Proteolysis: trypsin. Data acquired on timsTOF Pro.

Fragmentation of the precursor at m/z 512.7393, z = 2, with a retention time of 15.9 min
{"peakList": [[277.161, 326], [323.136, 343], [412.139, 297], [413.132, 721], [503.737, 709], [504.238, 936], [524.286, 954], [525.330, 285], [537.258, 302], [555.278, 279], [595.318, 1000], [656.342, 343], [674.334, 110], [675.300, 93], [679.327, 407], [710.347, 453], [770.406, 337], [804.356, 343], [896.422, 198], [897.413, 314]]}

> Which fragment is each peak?
mz,ion
412.14,b4-H2O+
413.13,b4-NH3+
503.74,prec-H2O++
524.29,y4+
595.32,y5+
710.35,y6+
896.42,y8+

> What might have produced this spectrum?
#1 QGEDAFTTR (99%)

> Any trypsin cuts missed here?
No, none.

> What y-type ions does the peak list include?
y4, y5, y6 and y8.

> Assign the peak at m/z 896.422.
m/z 896.422 is due to y8+, that is, the last 8 residues (GEDAFTTR), charge 1+.

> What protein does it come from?
Starch-binding associating with outer membrane (SAMN05444388_109153, A0A1M5S7F2), residues 512 to 520; it is shared, with other genes numbering 1.